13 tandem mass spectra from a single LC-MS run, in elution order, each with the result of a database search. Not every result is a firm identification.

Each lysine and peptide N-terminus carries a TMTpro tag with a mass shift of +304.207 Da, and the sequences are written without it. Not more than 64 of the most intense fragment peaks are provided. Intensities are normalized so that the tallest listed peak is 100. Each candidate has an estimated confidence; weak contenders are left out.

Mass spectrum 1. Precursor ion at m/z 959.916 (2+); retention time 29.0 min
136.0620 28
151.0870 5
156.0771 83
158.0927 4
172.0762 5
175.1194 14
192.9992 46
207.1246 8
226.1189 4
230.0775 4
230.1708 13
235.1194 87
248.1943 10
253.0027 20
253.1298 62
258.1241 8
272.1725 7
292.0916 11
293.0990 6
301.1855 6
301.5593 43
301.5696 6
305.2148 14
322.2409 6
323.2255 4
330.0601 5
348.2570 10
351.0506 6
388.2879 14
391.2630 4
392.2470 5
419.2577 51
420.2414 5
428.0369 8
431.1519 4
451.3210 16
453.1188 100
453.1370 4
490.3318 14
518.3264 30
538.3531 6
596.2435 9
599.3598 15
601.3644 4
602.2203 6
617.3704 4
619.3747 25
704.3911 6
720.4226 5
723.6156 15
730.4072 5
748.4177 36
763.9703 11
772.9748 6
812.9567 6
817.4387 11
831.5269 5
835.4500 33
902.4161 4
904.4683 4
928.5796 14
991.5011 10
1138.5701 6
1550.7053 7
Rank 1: NVTESS(ph)SFSGGDNPH (low); or NVTESSS(ph)FSGGDNPH (very low); or NVTESSSFS(ph)GGDNPH (very low)
Peak assignments for the first candidate: 156.0771 [y1], 230.0775 [int GGD], 235.1194 [y2-H2O], 253.1298 [y2], 305.2148 [tag ion], 391.2630 [a1], 419.2577 [b1], 490.3318 [a2], 518.3264 [b2], 596.2435 [y6], 601.3644 [b3-H2O], 619.3747 [b3], 720.4226 [a4], 730.4072 [b4-H2O], 748.4177 [b4], 817.4387 [b5-H2O], 835.4500 [b5], 904.4683 [b6-H3PO4], 991.5011 [b7-H3PO4], 1138.5701 [b8-H3PO4]

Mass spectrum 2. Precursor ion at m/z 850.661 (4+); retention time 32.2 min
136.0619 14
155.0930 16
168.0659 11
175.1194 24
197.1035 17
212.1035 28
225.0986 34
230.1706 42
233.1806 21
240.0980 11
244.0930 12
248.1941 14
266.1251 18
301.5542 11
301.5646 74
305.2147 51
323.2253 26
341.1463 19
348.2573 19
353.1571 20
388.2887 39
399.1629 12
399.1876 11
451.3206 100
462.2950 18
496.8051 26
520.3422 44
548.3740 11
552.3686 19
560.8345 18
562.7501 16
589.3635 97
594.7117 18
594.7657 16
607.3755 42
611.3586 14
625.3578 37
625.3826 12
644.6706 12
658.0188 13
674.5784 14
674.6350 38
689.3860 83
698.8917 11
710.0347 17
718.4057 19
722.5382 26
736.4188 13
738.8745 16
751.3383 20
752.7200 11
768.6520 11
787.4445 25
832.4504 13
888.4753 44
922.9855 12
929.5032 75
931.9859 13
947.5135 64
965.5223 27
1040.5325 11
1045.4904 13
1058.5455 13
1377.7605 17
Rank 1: GKES(ph)QEQPVSDSHQQPNESS(ph)K selected as M+1 (moderate)
Peak assignments: 305.2147 [tag ion], 341.1463 [int PNE], 353.1571 [int SHQ], 399.1876 [int PVSD], 451.3206 [y1], 462.2950 [b3^2], 496.8051 [b4-H3PO4^2], 520.3422 [y2-H3PO4], 560.8345 [b5-H3PO4^2], 607.3755 [y3-H3PO4], 625.3578 [b6-H3PO4^2], 689.3860 [b7-H3PO4^2], 736.4188 [y4-H3PO4], 787.4445 [b9-H3PO4^2], 888.4753 [b11-H3PO4^2], 931.9859 [b12-H3PO4^2], 947.5135 [y6-H3PO4], 1045.4904 [y6], 1377.7605 [b7-H3PO4]

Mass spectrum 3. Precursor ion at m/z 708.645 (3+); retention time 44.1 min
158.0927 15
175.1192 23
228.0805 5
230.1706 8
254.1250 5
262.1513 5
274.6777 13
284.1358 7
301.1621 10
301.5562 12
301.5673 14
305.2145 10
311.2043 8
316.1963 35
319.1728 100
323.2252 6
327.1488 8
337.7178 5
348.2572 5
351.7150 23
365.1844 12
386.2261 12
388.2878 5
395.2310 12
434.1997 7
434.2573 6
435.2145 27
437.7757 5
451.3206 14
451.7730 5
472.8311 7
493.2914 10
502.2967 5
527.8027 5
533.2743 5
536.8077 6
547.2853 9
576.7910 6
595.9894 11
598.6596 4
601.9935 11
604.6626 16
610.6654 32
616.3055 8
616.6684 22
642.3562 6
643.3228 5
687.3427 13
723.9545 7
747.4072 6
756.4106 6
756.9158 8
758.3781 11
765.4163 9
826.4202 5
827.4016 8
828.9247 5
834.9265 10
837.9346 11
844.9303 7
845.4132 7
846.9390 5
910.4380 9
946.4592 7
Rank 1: SRT(ph)AS(ph)LTSAAS(ph)IDGSR (moderate); or SRT(ph)ASLT(ph)SAAS(ph)IDGSR (very low); or SRT(ph)ASLTS(ph)AAS(ph)IDGSR (very low)
Peak assignments for the first candidate: 158.0927 [y1-NH3], 175.1192 [y1], 262.1513 [y2], 274.6777 [b2^2], 301.1621 [y3-H2O], 305.2145 [tag ion], 316.1963 [b3-H3PO4^2], 319.1728 [y3], 351.7150 [b4-H3PO4^2], 365.1844 [b3^2], 434.1997 [y4], 435.2145 [b5-H3PO4^2], 547.2853 [y5], 616.3055 [y6-H3PO4], 687.3427 [y7-H3PO4], 758.3781 [y8-H3PO4], 845.4132 [y9-H3PO4], 946.4592 [y10-H3PO4]

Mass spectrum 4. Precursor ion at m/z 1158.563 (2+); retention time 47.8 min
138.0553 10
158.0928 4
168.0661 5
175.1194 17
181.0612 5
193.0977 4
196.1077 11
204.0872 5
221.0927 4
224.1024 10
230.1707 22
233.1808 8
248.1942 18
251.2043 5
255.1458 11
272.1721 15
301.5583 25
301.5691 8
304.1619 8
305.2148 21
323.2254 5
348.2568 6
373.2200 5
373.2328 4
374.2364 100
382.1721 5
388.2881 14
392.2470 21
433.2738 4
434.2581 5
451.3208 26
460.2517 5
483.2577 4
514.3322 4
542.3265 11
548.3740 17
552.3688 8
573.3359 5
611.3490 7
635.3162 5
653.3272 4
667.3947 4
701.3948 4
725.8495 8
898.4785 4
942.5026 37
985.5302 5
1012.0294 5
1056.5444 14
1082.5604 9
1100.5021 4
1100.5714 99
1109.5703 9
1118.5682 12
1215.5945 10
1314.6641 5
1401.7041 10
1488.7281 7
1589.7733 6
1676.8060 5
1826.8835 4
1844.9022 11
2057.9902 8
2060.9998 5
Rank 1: SPAS(ph)TSSVN(deam)GTPGSQLSTPR (high)
Peak assignments: 158.0928 [y1-NH3], 175.1194 [y1], 255.1458 [y2-NH3], 272.1721 [y2], 305.2148 [tag ion], 373.2200 [y3], 392.2470 [b1], 460.2517 [y4], 483.2577 [int PGSQL], 542.3265 [b3-H2O], 573.3359 [y5], 701.3948 [y6], 942.5026 [y9], 1082.5604 [y11-H2O], 1100.5714 [y11], 1109.5703 [p-H3PO4^2], 1118.5682 [b9-H3PO4], 1215.5945 [y12], 1314.6641 [y13], 1401.7041 [y14], 1488.7281 [y15], 1589.7733 [y16], 1826.8835 [y19-H3PO4]

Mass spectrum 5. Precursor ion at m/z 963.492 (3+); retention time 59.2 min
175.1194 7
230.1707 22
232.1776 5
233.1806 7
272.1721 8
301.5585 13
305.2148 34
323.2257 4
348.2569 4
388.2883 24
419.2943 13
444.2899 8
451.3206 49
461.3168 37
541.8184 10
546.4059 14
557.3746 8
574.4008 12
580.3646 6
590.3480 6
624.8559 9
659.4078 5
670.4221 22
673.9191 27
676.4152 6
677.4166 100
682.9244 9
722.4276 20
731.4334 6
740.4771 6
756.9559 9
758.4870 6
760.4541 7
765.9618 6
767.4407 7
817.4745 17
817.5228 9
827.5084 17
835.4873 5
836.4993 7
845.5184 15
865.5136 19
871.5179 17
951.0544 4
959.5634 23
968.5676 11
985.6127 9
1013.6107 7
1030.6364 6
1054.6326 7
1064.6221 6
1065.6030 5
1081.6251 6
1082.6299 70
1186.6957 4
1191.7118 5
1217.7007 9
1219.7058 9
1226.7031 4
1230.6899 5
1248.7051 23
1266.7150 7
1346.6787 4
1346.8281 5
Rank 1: no confident match

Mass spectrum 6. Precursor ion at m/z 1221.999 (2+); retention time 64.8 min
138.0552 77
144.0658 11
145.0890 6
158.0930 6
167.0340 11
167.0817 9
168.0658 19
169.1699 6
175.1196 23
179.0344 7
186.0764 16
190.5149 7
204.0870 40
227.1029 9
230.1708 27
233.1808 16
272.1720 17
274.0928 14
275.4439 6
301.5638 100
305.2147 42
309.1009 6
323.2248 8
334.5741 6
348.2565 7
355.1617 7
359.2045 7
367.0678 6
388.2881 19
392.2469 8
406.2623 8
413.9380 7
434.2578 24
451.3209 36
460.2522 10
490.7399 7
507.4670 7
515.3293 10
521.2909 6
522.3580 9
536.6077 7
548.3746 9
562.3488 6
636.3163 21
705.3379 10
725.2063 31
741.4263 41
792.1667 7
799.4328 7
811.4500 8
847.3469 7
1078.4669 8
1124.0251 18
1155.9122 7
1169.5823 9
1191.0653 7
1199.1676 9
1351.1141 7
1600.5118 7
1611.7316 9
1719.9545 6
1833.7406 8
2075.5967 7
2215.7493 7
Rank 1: ESDS(ph)AEGDETES(ph)PEQLVR selected as M+1 (moderate); or ESDS(ph)AEGDET(ph)ESPEQLVR selected as M+1 (very low)
Peak assignments for the first candidate: 158.0930 [y1-NH3], 175.1196 [y1], 305.2147 [tag ion], 406.2623 [a1], 434.2578 [b1], 515.3293 [y4], 521.2909 [b2], 636.3163 [b3], 705.3379 [b4-H3PO4], 741.4263 [y6], 1169.5823 [y10-H3PO4]

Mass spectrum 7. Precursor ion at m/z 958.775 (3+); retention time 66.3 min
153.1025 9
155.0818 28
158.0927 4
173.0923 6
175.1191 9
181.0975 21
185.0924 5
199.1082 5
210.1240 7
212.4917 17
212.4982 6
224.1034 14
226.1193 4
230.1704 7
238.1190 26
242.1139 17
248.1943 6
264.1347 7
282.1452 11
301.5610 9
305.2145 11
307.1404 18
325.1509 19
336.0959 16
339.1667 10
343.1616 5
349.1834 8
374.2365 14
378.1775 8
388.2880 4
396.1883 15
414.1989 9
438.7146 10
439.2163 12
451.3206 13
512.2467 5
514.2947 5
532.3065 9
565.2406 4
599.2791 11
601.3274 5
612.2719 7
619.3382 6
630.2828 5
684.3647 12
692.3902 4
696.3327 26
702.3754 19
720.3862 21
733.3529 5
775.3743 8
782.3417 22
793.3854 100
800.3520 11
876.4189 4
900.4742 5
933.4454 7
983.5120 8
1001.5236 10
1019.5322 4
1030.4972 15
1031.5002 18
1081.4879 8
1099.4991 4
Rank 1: S(ph)GTSTPTTPGSTAITPGT(ph)PPSYSSR selected as M+2 (high); or SGT(ph)STPTTPGSTAITPGT(ph)PPSYSSR selected as M+2 (very low)
Peak assignments for the first candidate: 158.0927 [y1-NH3], 175.1191 [y1], 224.1034 [int PGS-H2O], 242.1139 [int PGS], 264.1347 [int PPS-H2O], 282.1452 [int PPS], 305.2145 [tag ion], 336.0959 [int PGT(ph)], 343.1616 [int TPGS], 349.1834 [y3], 414.1989 [int PGSTA], 438.7146 [y8-H3PO4^2], 439.2163 [y8-H3PO4^2 M+1], 512.2467 [y4], 532.3065 [b3-H3PO4], 599.2791 [y5], 612.2719 [b3-H2O], 619.3382 [b4-H3PO4], 630.2828 [b3], 696.3327 [y6], 720.3862 [b5-H3PO4], 775.3743 [y7-H2O], 793.3854 [y7], 800.3520 [b5-H2O], 876.4189 [y8-H3PO4], 933.4454 [y9-H3PO4], 1019.5322 [b8-H3PO4], 1030.4972 [y10-H3PO4], 1031.5002 [y10-H3PO4 M+1], 1099.4991 [b8-H2O]

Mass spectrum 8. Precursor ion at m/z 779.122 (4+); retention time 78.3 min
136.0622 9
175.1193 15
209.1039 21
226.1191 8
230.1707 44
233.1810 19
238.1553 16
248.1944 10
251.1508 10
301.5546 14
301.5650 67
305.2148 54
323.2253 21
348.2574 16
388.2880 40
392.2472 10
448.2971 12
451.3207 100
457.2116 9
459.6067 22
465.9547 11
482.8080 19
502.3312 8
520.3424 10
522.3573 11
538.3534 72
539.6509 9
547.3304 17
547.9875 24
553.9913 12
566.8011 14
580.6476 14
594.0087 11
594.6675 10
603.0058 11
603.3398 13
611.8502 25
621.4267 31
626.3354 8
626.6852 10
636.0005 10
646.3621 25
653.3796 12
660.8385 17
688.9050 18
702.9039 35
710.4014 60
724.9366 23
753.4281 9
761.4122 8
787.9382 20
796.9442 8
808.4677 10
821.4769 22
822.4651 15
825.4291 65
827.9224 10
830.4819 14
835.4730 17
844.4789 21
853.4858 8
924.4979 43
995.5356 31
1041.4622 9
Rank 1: SAKS(ph)EESLT(ph)S(ph)LHAVDGDSK (low); or SAKS(ph)EES(ph)LT(ph)SLHAVDGDSK (very low); or SAKS(ph)EES(ph)LTS(ph)LHAVDGDSK (very low)
Peak assignments for the first candidate: 305.2148 [tag ion], 392.2472 [b1], 448.2971 [b3^2], 451.3207 [y1], 482.8080 [b4-H3PO4^2], 520.3424 [y2-H2O], 538.3534 [y2], 547.3304 [b5-H3PO4^2], 566.8011 [y8^2], 611.8502 [b6-H3PO4^2], 653.3796 [y3], 660.8385 [b6^2], 710.4014 [y4], 825.4291 [y5], 924.4979 [y6], 995.5356 [y7]

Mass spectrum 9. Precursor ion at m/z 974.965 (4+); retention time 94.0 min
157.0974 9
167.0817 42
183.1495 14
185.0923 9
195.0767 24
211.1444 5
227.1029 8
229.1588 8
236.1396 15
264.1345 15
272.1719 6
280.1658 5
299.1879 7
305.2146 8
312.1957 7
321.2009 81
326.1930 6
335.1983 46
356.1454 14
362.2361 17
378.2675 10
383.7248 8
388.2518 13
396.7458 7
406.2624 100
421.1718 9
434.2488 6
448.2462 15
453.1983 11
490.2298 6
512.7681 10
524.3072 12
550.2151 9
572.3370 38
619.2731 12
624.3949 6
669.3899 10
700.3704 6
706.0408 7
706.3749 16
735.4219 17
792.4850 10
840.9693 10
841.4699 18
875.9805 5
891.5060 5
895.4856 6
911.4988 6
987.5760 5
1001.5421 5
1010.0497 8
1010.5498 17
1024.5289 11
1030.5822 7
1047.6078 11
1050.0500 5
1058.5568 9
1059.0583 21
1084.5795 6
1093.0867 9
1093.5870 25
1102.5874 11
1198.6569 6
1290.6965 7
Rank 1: TPS(ph)PPEEPSPLPS(ph)PTAS(ph)PNHTLAPASPAPVRPR (low); or TPS(ph)PPEEPS(ph)PLPSPTAS(ph)PNHTLAPASPAPVRPR (very low); or TPS(ph)PPEEPSPLPS(ph)PT(ph)ASPNHTLAPASPAPVRPR (very low); or TPS(ph)PPEEPS(ph)PLPS(ph)PTASPNHTLAPASPAPVRPR (very low)
Peak assignments for the first candidate: 272.1719 [y2], 305.2146 [tag ion], 356.1454 [int PEE], 378.2675 [a1], 396.7458 [y7^2], 406.2624 [b1], 453.1983 [int PPEE], 524.3072 [y10^2], 572.3370 [b3-H3PO4], 624.3949 [y5], 669.3899 [b4-H3PO4], 735.4219 [y14^2], 792.4850 [y7], 840.9693 [y16^2], 841.4699 [y16^2 M+1], 895.4856 [b6-H3PO4], 1010.0497 [y20-H3PO4^2], 1010.5498 [y20-H3PO4^2 M+1], 1024.5289 [b7-H3PO4], 1030.5822 [y10-NH3], 1047.6078 [y10]

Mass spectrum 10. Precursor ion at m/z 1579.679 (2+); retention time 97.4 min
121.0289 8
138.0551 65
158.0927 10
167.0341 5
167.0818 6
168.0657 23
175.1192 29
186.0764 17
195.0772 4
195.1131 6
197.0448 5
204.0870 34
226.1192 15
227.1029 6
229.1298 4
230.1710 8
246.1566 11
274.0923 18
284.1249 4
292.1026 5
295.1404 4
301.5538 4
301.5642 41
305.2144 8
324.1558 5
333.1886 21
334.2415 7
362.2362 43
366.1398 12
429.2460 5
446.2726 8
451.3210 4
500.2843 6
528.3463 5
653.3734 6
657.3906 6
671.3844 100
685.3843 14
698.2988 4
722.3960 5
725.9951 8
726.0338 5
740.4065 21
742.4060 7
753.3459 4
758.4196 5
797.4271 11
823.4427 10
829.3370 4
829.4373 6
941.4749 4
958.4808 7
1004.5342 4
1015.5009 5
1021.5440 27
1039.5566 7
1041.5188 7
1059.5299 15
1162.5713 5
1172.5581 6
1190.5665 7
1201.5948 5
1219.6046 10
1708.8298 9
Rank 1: GPPEGSETMPYIDES(ph)PTM(ox)S(ph)PQLSAR selected as M+1 (moderate); or GPPEGSETMPYIDES(ph)PT(ph)M(ox)SPQLSAR selected as M+1 (very low); or GPPEGSETMPYIDESPT(ph)M(ox)S(ph)PQLSAR selected as M+1 (very low)
Peak assignments for the first candidate: 158.0927 [y1-NH3], 175.1192 [y1], 195.1131 [int PP], 226.1192 [int PQ], 227.1029 [int PE], 229.1298 [y2-NH3], 246.1566 [y2], 284.1249 [int PEG], 305.2144 [tag ion], 324.1558 [int PPE], 333.1886 [y3], 334.2415 [a1], 362.2362 [b1], 429.2460 [y4-NH3], 446.2726 [y4], 528.3463 [a3], 653.3734 [y6-H2O], 657.3906 [a4], 671.3844 [y6], 685.3843 [b4], 740.4065 [y7-H3PO4], 742.4060 [b5], 829.4373 [b6], 958.4808 [b7], 1041.5188 [b8-H2O], 1059.5299 [b8], 1162.5713 [a9], 1172.5581 [b9-H2O], 1190.5665 [b9]

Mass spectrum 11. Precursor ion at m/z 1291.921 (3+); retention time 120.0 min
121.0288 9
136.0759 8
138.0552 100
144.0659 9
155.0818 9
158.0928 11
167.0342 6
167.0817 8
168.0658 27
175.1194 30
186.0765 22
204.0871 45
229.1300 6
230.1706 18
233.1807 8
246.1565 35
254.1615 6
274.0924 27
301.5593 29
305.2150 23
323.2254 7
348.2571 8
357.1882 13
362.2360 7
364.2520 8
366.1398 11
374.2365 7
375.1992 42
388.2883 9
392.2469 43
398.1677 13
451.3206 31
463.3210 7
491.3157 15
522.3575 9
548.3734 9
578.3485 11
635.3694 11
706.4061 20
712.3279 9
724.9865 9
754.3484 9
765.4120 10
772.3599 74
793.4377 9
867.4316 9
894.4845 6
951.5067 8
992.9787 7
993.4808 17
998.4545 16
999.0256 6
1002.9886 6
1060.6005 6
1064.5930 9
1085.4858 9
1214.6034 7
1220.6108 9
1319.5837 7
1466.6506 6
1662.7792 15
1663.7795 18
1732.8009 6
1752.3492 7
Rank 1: SVSGASTGLSSSPLSS(ph)PRS(ph)PVFSFSPEPGAGDEAR selected as M+2 (very low); or SVSGASTGLSSS(ph)PLSSPRS(ph)PVFSFSPEPGAGDEAR selected as M+2 (very low); or SVSGASTGLS(ph)SSPLSSPRS(ph)PVFSFSPEPGAGDEAR selected as M+2 (very low); or SVSGASTGLSS(ph)SPLSSPRS(ph)PVFSFSPEPGAGDEAR selected as M+2 (very low)
Peak assignments for the first candidate: 155.0818 [int PG], 158.0928 [y1-NH3], 175.1194 [y1], 229.1300 [y2-NH3], 246.1565 [y2], 254.1615 [int PR], 305.2150 [tag ion], 357.1882 [y3-H2O], 364.2520 [a1], 375.1992 [y3], 392.2469 [b1], 398.1677 [int PGAGD], 463.3210 [a2], 491.3157 [b2], 578.3485 [b3], 635.3694 [b4], 706.4061 [b5], 754.3484 [y8-H2O], 772.3599 [y8], 793.4377 [b6], 894.4845 [b7], 951.5067 [b8], 992.9787 [y19-H3PO4^2], 993.4808 [y19-H3PO4^2 M+1], 998.4545 [y10], 1064.5930 [b9], 1085.4858 [y11], 1319.5837 [y13], 1466.6506 [y14], 1662.7792 [y16], 1663.7795 [y16 M+1]

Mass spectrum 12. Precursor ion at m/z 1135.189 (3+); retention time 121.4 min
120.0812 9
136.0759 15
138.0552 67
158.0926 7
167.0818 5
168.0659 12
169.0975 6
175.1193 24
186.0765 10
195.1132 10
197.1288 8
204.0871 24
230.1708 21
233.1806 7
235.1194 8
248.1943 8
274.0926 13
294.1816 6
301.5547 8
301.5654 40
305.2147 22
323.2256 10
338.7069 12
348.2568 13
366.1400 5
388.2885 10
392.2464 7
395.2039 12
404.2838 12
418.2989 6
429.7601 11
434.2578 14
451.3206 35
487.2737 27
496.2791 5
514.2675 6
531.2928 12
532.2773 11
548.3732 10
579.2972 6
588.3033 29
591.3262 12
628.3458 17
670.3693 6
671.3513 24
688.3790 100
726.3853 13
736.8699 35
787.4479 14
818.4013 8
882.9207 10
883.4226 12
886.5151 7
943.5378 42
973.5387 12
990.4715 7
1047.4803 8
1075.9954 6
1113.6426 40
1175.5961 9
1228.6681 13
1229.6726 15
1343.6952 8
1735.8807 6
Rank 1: SQRIS(ph)DSDIS(ph)DYEVDDGIGVVPPVGYR selected as M+1 (low); or SQRIS(ph)DSDISDY(ph)EVDDGIGVVPPVGYR selected as M+1 (low)
Peak assignments for the first candidate: 136.0759 [immonium Y], 158.0926 [y1-NH3], 175.1193 [y1], 195.1132 [int PP], 197.1288 [int VP], 294.1816 [int VPP], 305.2147 [tag ion], 338.7069 [b3^2], 392.2464 [b1], 395.2039 [y3], 429.7601 [b5-H3PO4^2], 487.2737 [b6-H3PO4^2], 514.2675 [int PPVGY], 588.3033 [b8-H3PO4^2], 591.3262 [y5], 671.3513 [y6-NH3], 688.3790 [y6], 787.4479 [y7], 886.5151 [y8], 943.5378 [y9], 973.5387 [b6-H3PO4], 1113.6426 [y11], 1175.5961 [b8-H3PO4], 1228.6681 [y12], 1229.6726 [y12 M+1], 1343.6952 [y13]

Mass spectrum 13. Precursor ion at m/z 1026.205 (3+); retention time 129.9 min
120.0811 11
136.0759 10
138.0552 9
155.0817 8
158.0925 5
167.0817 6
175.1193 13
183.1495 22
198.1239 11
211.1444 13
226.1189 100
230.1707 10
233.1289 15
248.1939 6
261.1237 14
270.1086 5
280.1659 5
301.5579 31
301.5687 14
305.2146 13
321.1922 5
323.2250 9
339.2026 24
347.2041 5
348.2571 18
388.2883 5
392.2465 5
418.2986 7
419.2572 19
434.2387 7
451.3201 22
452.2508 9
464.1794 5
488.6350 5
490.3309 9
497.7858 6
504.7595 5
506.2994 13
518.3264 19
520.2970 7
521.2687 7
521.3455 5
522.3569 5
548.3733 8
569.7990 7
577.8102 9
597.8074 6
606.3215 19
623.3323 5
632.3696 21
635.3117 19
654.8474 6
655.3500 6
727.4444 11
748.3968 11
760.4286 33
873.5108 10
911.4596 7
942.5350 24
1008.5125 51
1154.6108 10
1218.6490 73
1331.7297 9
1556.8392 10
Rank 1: NVNQLS(ph)PDGPLPQLPLPYINSSATR selected as M+1 (very high)
Peak assignments: 136.0759 [immonium Y], 155.0817 [int GP], 158.0925 [y1-NH3], 175.1193 [y1], 183.1495 [int PL-CO], 198.1239 [int PQ-CO], 211.1444 [int PL], 226.1189 [int PQ], 233.1289 [int PY-CO], 261.1237 [int PY], 270.1086 [int PDG], 305.2146 [tag ion], 339.2026 [int LPQ], 347.2041 [y3], 419.2572 [b1], 434.2387 [y4], 490.3309 [a2], 504.7595 [y9^2], 518.3264 [b2], 521.2687 [y5], 632.3696 [b3], 635.3117 [y6], 748.3968 [y7], 760.4286 [b4], 873.5108 [b5], 911.4596 [y8], 942.5350 [b6-H3PO4], 1008.5125 [y9], 1154.6108 [b8-H3PO4], 1218.6490 [y11], 1331.7297 [y12], 1556.8392 [y14]

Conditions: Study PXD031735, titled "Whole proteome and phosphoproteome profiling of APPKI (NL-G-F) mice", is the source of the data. Sample from Mus musculus. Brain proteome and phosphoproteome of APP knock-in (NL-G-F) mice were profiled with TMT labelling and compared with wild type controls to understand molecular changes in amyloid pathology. The sample: material: brain. Proteolysis: trypsin. MS/MS on Q Exactive HF, fragmentation by HCD.